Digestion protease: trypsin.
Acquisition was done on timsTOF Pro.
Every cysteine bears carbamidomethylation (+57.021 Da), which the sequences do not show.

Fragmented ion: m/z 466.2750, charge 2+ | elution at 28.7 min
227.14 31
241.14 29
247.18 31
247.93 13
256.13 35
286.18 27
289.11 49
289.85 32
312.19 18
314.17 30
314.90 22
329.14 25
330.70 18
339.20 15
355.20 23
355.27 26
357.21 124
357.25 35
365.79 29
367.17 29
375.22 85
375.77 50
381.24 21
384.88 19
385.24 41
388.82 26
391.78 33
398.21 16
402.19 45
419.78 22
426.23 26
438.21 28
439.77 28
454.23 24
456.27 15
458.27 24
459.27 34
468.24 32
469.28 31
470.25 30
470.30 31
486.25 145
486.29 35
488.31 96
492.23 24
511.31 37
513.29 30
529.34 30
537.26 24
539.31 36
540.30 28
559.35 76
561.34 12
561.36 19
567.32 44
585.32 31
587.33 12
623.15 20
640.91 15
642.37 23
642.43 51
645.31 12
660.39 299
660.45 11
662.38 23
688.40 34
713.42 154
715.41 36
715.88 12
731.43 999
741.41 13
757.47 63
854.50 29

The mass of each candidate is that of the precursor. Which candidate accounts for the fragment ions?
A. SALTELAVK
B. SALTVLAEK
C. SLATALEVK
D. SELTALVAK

Candidate C.

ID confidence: 99%
Explained peaks: 375.22: y3 | 488.31: y4 | 559.35: y5 | 660.39: y6 | 330.70: y6²⁺ | 731.43: y7 | 357.21: y3-H2O | 470.30: y4-H2O | 642.37: y6-H2O | 713.42: y7-H2O | 426.23: b5-H2O | 539.31: b6-H2O | 314.17: int(ALE)